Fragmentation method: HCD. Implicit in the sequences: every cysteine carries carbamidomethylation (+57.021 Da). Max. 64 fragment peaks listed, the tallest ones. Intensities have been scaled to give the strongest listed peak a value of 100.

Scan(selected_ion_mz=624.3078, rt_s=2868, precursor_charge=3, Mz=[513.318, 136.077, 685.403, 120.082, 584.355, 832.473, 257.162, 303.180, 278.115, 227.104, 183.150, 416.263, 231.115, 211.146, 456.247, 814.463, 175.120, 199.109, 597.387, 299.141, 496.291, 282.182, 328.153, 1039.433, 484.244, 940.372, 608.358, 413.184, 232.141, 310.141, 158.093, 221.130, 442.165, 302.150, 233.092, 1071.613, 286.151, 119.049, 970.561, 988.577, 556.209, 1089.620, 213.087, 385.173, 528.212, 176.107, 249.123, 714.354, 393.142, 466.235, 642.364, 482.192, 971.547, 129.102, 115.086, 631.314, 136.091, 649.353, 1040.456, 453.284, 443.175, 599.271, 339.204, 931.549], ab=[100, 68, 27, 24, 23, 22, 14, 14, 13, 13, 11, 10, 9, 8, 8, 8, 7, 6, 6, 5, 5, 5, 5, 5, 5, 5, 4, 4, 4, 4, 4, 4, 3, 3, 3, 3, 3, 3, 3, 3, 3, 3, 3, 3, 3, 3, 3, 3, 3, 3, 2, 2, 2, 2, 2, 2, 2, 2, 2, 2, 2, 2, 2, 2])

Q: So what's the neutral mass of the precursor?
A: Subtract 1.00728 from the m/z and multiply the result by 3: 1869.902 Da.

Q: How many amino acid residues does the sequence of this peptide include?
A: It has 18 residues.

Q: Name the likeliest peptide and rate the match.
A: GGYYDPETGVFTAPLAGR
Certainty: 99%

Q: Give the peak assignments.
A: [(120.082, "imm F"), (136.077, "imm Y"), (158.093, "y1-NH3"), (175.120, "y1"), (183.150, "internal PL-CO"), (199.109, "internal PE-CO"), (211.146, "internal PL"), (213.087, "internal DP"), (221.130, "internal FT-CO"), (227.104, "internal PE"), (231.115, "internal FT-H2O"), (232.141, "y2"), (249.123, "internal FT"), (257.162, "y5^2"), (278.115, "b3"), (282.182, "internal APL"), (286.151, "y3-NH3"), (303.180, "y3"), (310.141, "internal PET-H2O"), (328.153, "internal PET"), (339.204, "internal PLAG"), (385.173, "internal PETG"), (416.263, "y4"), (442.165, "internal YYD"), (484.244, "internal PETGV"), (496.291, "y5-NH3"), (513.318, "y5"), (528.212, "a5"), (556.209, "b5"), (584.355, "y6"), (631.314, "internal PETGVF"), (649.353, "y13-H2O^2"), (685.403, "y7"), (814.463, "y8-H2O"), (832.473, "y8"), (931.549, "y9"), (940.372, "b9"), (970.561, "y10-H2O"), (1039.433, "b10"), (1089.620, "y11")]

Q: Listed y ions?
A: y1, y2, y3, y4, y5, y6, y7, y8, y9 and y11.

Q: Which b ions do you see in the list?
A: b3, b5, b9 and b10.

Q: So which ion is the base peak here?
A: At m/z 513.318: y5, corresponding to the last 5 residues (PLAGR), charge 1+.

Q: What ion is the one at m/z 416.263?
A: The ion y4 gives the peak at m/z 416.263; it corresponds to the last 4 residues (LAGR), charge 1+.